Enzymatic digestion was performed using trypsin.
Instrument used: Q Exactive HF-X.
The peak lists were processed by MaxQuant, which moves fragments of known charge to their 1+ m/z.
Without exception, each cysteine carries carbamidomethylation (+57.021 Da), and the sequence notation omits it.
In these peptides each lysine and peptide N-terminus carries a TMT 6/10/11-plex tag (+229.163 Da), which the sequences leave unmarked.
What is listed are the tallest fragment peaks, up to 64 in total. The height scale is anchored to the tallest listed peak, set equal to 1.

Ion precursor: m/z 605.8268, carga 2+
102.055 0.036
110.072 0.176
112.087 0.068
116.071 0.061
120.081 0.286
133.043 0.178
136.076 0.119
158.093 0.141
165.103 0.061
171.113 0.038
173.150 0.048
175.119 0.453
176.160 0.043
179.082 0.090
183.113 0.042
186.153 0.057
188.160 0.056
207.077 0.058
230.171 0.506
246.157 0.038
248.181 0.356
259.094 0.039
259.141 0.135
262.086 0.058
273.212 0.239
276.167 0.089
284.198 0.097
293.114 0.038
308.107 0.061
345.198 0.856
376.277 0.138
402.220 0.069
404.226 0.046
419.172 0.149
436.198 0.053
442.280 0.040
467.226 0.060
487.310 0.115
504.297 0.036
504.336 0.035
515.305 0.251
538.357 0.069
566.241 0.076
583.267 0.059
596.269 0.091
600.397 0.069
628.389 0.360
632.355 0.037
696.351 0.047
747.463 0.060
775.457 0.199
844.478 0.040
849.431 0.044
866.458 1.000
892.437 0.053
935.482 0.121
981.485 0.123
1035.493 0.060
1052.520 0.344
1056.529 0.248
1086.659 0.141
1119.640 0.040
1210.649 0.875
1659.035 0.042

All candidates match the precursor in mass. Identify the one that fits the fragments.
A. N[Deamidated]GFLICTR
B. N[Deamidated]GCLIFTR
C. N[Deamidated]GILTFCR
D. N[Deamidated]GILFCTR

D fits best. Matched b and y ions: 8 for A, 6 for B, 8 for C and 12 for D.

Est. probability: 99%
Assignments: 175.119 [y1], 276.167 [y2], 436.198 [y3], 583.267 [y4], 696.351 [y5], 866.458 [y7], 345.198 [b1], 402.220 [b2], 515.305 [b3], 628.389 [b4], 775.457 [b5], 935.482 [b6], 158.093 [y1-NH3], 259.141 [y2-NH3], 419.172 [y3-NH3], 566.241 [y4-NH3], 849.431 [y7-NH3], 487.310 [a3], 600.397 [a4], 747.463 [a5], 1210.649 [p], 171.113 [GI internal], 262.086 [CT internal], 284.198 [GIL internal], 308.107 [FC internal], 112.087 [immonium R-NH3], 120.081 [immonium F], 133.043 [immonium C(cam)], 230.171 [tag ion]